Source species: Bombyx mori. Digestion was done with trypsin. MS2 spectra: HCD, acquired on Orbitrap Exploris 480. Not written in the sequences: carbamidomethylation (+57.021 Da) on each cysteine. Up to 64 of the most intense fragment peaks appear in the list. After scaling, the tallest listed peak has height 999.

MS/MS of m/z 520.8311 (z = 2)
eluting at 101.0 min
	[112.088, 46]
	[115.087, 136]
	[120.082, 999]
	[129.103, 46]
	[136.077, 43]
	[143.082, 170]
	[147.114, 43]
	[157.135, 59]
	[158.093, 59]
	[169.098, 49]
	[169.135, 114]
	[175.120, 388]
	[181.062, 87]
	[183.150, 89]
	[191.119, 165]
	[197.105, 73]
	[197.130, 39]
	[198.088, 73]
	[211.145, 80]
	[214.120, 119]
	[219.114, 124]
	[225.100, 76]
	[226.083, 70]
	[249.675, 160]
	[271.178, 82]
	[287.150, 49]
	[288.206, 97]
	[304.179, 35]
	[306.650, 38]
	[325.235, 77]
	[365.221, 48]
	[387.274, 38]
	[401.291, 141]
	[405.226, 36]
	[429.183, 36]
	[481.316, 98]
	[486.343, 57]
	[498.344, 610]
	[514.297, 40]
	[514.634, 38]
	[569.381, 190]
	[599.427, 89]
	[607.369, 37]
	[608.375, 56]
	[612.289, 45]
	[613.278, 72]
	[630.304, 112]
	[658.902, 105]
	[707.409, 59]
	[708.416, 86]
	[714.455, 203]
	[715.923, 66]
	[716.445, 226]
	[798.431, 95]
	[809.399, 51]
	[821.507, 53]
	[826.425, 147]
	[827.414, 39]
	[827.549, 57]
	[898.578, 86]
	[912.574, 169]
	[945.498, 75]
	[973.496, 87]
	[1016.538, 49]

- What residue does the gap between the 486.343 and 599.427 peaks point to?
  Observed difference: 113.084. Matching residue: leucine or isoleucine (L/I). Residue mass: 113.084.

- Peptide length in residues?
  It contains 10 residues.

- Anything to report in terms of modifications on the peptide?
  No.

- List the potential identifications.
  1) AAALDLVVLR: 99%

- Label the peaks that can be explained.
  112.09 -> imm. R-NH3 | 115.09 -> a2 | 143.08 -> b2 | 158.09 -> y1-NH3 | 175.12 -> y1 | 214.12 -> b3 | 271.18 -> y2-NH3 | 288.21 -> y2 | 387.27 -> y3 | 486.34 -> y4 | 599.43 -> y5 | 714.46 -> y6 | 898.58 -> y8
Probably mixed in: QNTFRPVFAPLLR, charge 3, m/z 520.30; its peaks: 401.29 -> y3 | 498.34 -> y4 | 569.38 -> y5 | 716.45 -> y6 | 912.57 -> y8